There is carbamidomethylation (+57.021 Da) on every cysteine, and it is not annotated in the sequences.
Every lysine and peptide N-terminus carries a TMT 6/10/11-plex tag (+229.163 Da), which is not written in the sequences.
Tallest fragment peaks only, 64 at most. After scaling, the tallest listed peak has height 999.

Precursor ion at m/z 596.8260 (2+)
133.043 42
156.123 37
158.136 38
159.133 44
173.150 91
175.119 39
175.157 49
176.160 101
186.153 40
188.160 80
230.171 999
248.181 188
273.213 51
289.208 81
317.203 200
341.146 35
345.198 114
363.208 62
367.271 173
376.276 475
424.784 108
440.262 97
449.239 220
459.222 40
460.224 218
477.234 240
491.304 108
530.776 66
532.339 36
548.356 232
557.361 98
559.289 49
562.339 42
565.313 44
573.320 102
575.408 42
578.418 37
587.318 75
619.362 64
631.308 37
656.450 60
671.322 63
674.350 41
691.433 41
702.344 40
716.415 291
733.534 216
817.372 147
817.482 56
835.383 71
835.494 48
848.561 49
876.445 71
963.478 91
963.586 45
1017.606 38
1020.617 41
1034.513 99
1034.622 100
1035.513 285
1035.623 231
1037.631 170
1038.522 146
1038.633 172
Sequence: SCPGADK
Confidence: 99%
Matched intensity: 42%
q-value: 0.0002
Termini: one end was not made by the enzyme
Order taken from the database: none
Ions assigned: 133.043 (immonium C(cam)), 230.171 (whole tag), 289.208 (a1), 317.203 (b1), 341.146 (int. PGAD), 376.276 (y1), 449.239 (a2), 459.222 (b2-H2O), 477.234 (b2), 491.304 (y2), 562.339 (y3), 619.362 (y4), 631.308 (b4), 674.350 (a5), 702.344 (b5), 716.415 (y5), 817.372 (b6), 876.445 (y6)

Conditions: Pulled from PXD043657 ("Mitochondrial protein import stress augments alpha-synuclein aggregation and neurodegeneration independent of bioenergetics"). Taxon: Mus musculus. Triton X-100 insoluble spinal cord fraction, EasyPep trypsin/Lys-C digestion, TMT labelling, pooled, high-pH reversed-phase fractionation into 8 fractions, 135 min nanoLC gradient, Orbitrap Fusion Lumos, MS2 at 50k resolution. The digesting enzyme was trypsin. Spectra from Orbitrap Fusion Lumos.